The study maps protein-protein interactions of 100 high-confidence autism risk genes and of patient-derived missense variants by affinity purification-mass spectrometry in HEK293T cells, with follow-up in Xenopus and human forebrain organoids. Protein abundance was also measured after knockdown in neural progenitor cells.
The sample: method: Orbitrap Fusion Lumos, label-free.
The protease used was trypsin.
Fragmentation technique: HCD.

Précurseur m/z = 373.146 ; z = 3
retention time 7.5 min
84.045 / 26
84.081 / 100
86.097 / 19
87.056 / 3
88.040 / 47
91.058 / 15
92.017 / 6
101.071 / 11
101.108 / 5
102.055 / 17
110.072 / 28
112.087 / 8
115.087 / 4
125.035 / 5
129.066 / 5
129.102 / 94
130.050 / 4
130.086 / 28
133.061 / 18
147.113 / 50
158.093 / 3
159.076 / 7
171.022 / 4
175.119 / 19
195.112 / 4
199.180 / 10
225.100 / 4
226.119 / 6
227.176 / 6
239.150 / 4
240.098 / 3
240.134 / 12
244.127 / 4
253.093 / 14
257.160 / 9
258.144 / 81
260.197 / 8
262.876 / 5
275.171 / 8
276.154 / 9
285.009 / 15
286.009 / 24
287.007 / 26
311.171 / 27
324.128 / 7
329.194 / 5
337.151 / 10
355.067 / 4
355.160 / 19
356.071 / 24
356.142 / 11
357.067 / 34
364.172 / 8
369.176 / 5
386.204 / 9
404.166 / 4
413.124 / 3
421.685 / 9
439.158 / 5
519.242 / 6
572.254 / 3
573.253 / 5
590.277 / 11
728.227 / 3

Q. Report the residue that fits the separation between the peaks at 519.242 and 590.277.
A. A gap of 71.035 fits alanine (A), residue mass 71.037.

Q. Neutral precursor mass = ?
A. (m/z − 1.00728) × 3 = 1116.416 Da.

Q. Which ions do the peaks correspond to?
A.
147.113 y1+
275.171 y2+
519.242 y4+
590.277 y5+
364.172 y6++
421.685 y7++
129.102 y1-H2O+
130.086 y1-NH3+
257.160 y2-H2O+
258.144 y2-NH3+
386.204 y3-H2O+
573.253 y5-NH3+
413.124 b7-H2O++
88.040 a1+
324.128 int. DHA
439.158 int. DHAD
84.045 imm E-H2O
84.081 imm K-NH3
101.071 imm Q
101.108 imm K
102.055 imm E
110.072 imm H

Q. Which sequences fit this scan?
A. DC[Carbamidomethyl]DHADEQK (confident)